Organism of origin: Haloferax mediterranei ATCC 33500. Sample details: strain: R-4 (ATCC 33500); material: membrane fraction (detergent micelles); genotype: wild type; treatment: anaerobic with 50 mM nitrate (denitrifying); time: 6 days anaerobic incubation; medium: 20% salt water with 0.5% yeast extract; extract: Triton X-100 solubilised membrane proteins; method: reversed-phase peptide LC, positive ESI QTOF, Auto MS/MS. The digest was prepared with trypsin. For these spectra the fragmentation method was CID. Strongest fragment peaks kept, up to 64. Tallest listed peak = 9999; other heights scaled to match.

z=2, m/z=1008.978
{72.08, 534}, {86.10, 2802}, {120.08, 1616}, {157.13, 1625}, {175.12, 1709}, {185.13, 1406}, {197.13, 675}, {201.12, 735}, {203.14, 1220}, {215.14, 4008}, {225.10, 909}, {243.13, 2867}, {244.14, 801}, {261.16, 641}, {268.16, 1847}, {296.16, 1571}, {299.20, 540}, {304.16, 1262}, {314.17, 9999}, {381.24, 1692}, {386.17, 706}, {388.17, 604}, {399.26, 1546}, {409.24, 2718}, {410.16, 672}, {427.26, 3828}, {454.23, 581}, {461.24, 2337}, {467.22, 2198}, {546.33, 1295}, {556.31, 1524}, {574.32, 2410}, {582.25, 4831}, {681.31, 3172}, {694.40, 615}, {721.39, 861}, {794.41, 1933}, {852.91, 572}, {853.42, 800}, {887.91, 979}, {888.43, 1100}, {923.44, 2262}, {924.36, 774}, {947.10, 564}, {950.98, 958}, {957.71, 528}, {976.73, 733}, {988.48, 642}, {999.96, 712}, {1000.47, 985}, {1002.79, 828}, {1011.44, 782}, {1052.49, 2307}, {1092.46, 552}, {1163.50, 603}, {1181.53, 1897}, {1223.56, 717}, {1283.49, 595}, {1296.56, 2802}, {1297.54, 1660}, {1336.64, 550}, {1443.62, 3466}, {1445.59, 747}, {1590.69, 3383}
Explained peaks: 175.12 -> y1, 304.16 -> y2, 467.22 -> y3, 582.25 -> y4, 681.31 -> y5, 794.41 -> y6, 923.44 -> y7, 1052.49 -> y8, 1181.53 -> y9, 1296.56 -> y10, 1443.62 -> y11, 1590.69 -> y12, 887.91 -> y14^2, 243.13 -> b2, 314.17 -> b3, 427.26 -> b4, 574.32 -> b5, 721.39 -> b6, 1223.56 -> b10, 1336.64 -> b11, 296.16 -> b3-H2O, 409.24 -> b4-H2O, 556.31 -> b5-H2O, 215.14 -> a2, 399.26 -> a4, 546.33 -> a5, 999.96 -> precursor-H2O^2, 1000.47 -> precursor-NH3^2, 72.08 -> V immonium, 86.10 -> L/I immonium, 120.08 -> F immonium
Suggested sequence: EIALFFDEEELVDYER
Probability correct: 0.99
Next best: none found
Modified residues: none
Elemental formula: C92H133N19O32
Monoisotopic mass: 2015.9364 Da
Protein match: Nucleoside diphosphate kinase (ndk, I3R868)
Taxon: Haloferax mediterranei